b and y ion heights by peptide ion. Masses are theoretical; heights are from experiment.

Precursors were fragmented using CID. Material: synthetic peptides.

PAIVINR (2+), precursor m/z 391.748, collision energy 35
169.10 : 50 b2;
175.12 : 35 y1;
251.16 : 4 y4++;
282.18 : 37 b3;
289.16 : 20 y2;
307.70 : 7 y5++;
343.22 : 9 y6++;
381.25 : 28 b4;
402.25 : 46 y3;
494.33 : 7 b5;
501.31 : 83 y4;
608.38 : 11 b6;
614.40 : 100 y5;
685.44 : 26 y6

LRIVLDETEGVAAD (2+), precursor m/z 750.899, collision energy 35
270.19 : 2 b2;
276.12 : 9 y3;
375.19 : 2 y4;
383.28 : 2 b3;
420.25 : 2 b7++;
432.21 : 4 y5;
470.78 : 6 b8++;
482.34 : 7 b4;
535.30 : 6 b9++;
561.25 : 8 y6;
563.81 : 9 b10++;
595.43 : 12 b5;
613.34 : 28 b11++;
648.86 : 50 b12++;
662.30 : 16 y7;
684.38 : 100 b13++;
694.36 : 20 y13++;
710.46 : 10 b6;
791.34 : 3 y8;
839.50 : 9 b7;
906.37 : 6 y9;
940.55 : 7 b8;
1019.45 : 5 y10;
1069.59 : 15 b9;
1118.52 : 2 y11;
1126.61 : 5 b10;
1225.68 : 46 b11;
1231.61 : 1 y12;
1296.72 : 10 b12

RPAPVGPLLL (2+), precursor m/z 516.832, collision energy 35
245.19 : 9 y2;
254.16 : 4 b2;
289.67 : 4 b6++;
325.20 : 3 b3;
338.20 : 4 b7++;
394.74 : 19 b8++;
422.25 : 1 b4;
451.28 : 100 b9++;
455.32 : 4 y4;
578.34 : 6 b6;
675.39 : 3 b7;
708.47 : 3 y7;
779.50 : 3 y8;
788.48 : 33 b8;
901.56 : 8 b9

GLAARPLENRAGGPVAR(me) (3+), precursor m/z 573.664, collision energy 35
171.11 : 1 b2;
189.13 : 5 y1;
242.15 : 2 b3;
313.19 : 1 b4;
399.24 : 2 y8++;
456.29 : 100 y4;
461.76 : 1 b9++;
469.29 : 7 b5;
513.31 : 3 y5;
520.78 : 2 y10++;
539.81 : 15 b10++;
570.34 : 1 y6;
625.85 : 21 y12++;
632.35 : 4 b13++;
641.37 : 14 y7;
679.42 : 2 b7;
680.88 : 2 b14++;
730.41 : 16 b15++;
765.93 : 38 b16++;
774.94 : 5 y15++;
808.47 : 35 b8;
922.51 : 1 b9

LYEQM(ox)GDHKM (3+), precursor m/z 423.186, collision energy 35
277.15 : 16 b2;
278.15 : 3 y2;
406.20 : 5 b3;
415.21 : 3 y3;
431.68 : 3 y7++;
496.20 : 100 y8++;
534.26 : 1 b4;
559.75 : 4 b9++;
577.73 : 52 y9++;
587.26 : 2 y5;
681.29 : 4 b5

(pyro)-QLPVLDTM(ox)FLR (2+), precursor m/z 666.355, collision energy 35
288.20 : 7 y2;
322.18 : 7 b3;
421.24 : 28 b4;
435.27 : 12 y3;
456.24 : 2 y7++;
534.33 : 28 b5;
554.30 : 100 y9++;
582.31 : 7 y4;
610.84 : 4 y10++;
649.36 : 23 b6;
683.35 : 22 y5;
750.40 : 8 b7;
798.38 : 47 y6;
897.44 : 5 b8;
911.47 : 37 y7;
1044.51 : 10 b9;
1157.59 : 33 b10

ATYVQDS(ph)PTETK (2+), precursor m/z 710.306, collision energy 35
248.16 : 29 y2;
336.16 : 25 b3;
377.20 : 8 y3;
429.17 : 1 y7++;
435.22 : 36 b4;
478.25 : 6 y4;
493.20 : 5 y8++;
542.73 : 12 y9++;
563.28 : 16 b5;
575.30 : 43 y5;
624.26 : 100 y10++;
674.79 : 22 y11++;
678.31 : 50 b6;
742.30 : 32 y6;
845.31 : 3 b7;
857.33 : 61 y7;
942.36 : 3 b8;
985.39 : 7 y8;
1043.41 : 3 b9;
1084.46 : 44 y9;
1172.45 : 25 b10;
1247.52 : 9 y10;
1273.50 : 6 b11

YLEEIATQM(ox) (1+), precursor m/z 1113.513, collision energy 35
395.16 : 18 y3;
406.20 : 6 b3;
466.20 : 31 y4;
535.24 : 16 b4;
579.28 : 19 y5;
648.32 : 28 b5;
708.32 : 8 y6;
719.36 : 46 b6;
820.41 : 50 b7;
837.37 : 12 y7;
948.47 : 100 b8

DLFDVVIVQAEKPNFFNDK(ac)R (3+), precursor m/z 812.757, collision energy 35
345.22 : 10 y2;
376.19 : 3 b3;
460.25 : 2 y3;
491.21 : 7 b4;
491.74 : 2 y7++;
540.27 : 44 y8++;
574.29 : 8 y4;
590.28 : 20 b5;
604.31 : 100 y9++;
668.84 : 28 y10++;
679.37 : 7 b12++;
689.35 : 23 b6;
704.35 : 28 y11++;
721.36 : 11 y5;
768.38 : 36 y12++;
784.92 : 3 b14++;
802.43 : 20 b7;
817.92 : 1 y13++;
858.45 : 9 b15++;
868.43 : 7 y6;
874.46 : 56 y14++;
901.50 : 21 b8;
923.99 : 72 y15++;
931.99 : 2 b16++;
973.53 : 15 y16++;
982.47 : 4 y7;
1029.56 : 8 b9;
1031.04 : 21 y17++;
1079.53 : 54 y8;
1100.60 : 11 b10;
1104.58 : 44 y18++;
1131.58 : 3 b19++;
1229.64 : 36 b11;
1357.74 : 17 b12

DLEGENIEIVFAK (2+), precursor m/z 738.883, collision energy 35
218.15 : 3 y2;
229.12 : 12 b2;
353.71 : 4 y6++;
358.16 : 17 b3;
365.22 : 51 y3;
410.25 : 2 y7++;
415.18 : 13 b4;
464.29 : 54 y4;
467.27 : 5 y8++;
531.80 : 7 y9++;
544.22 : 22 b5;
560.31 : 12 y10++;
577.37 : 30 y5;
624.83 : 80 y11++;
658.27 : 27 b6;
681.37 : 40 y12++;
706.41 : 100 y6;
771.35 : 56 b7;
819.50 : 36 y7;
900.39 : 88 b8;
933.54 : 73 y8;
1013.48 : 43 b9;
1062.58 : 22 y9;
1112.55 : 50 b10;
1119.60 : 86 y10;
1248.65 : 30 y11;
1259.62 : 16 b11;
1330.65 : 12 b12

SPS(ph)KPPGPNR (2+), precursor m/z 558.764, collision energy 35
175.12 : 1 y1;
185.09 : 3 b2;
319.17 : 22 y6++;
352.09 : 1 b3;
383.22 : 57 y7++;
386.21 : 2 y3;
443.24 : 4 y4;
466.72 : 91 y8++;
471.71 : 1 b9++;
480.19 : 29 b4;
515.25 : 2 y9++;
540.29 : 24 y5;
577.24 : 2 b5;
637.34 : 100 y6;
731.31 : 1 b7;
765.44 : 18 y7;
932.43 : 1 y8;
942.41 : 1 b9

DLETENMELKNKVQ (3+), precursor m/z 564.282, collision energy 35
229.12 : 15 b2;
358.16 : 8 b3;
365.23 : 3 y6++;
429.76 : 3 y7++;
459.21 : 2 b4;
488.28 : 5 y4;
552.30 : 31 y9++;
616.38 : 9 y5;
667.34 : 45 y11++;
723.35 : 37 b12++;
731.86 : 100 y12++;
772.88 : 3 b13++;
962.38 : 1 b8

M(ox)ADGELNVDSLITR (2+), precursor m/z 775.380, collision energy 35
219.08 : 2 b2;
276.17 : 19 y2;
334.11 : 9 b3;
389.25 : 19 y3;
391.13 : 6 b4;
402.23 : 1 y7++;
459.26 : 6 y8++;
502.33 : 19 y4;
515.80 : 13 y9++;
520.17 : 24 b5;
580.32 : 4 y10++;
589.37 : 40 y5;
633.25 : 54 b6;
666.34 : 20 y12++;
701.86 : 30 y13++;
704.39 : 100 y6;
747.30 : 52 b7;
803.46 : 27 y7;
846.37 : 25 b8;
917.51 : 63 y8;
961.39 : 20 b9;
1030.59 : 60 y9;
1048.43 : 8 b10;
1159.63 : 11 y10;
1161.51 : 13 b11;
1216.65 : 18 y11;
1274.59 : 15 b12;
1331.68 : 25 y12;
1375.64 : 4 b13;
1402.72 : 2 y13

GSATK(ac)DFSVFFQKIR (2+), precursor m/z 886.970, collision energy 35
288.20 : 5 y2;
317.15 : 3 b4;
375.18 : 6 b7++;
416.30 : 19 y3;
418.69 : 3 b8++;
469.28 : 11 y7++;
487.25 : 5 b5;
512.80 : 9 y8++;
544.36 : 17 y4;
586.33 : 10 y9++;
602.28 : 12 b6;
615.30 : 4 b11++;
643.85 : 8 y10++;
679.32 : 3 b12++;
691.42 : 42 y5;
728.90 : 15 y11++;
743.37 : 7 b13++;
749.35 : 8 b7;
779.42 : 29 y12++;
799.91 : 11 b14++;
814.94 : 41 y13++;
836.38 : 17 b8;
838.49 : 76 y6;
858.46 : 100 y14++;
935.45 : 7 b9;
937.56 : 27 y7;
1024.59 : 50 y8;
1082.52 : 6 b10;
1171.66 : 72 y9;
1229.58 : 2 b11;
1286.69 : 53 y10;
1357.64 : 9 b12;
1456.79 : 13 y11;
1485.74 : 3 b13;
1598.82 : 22 b14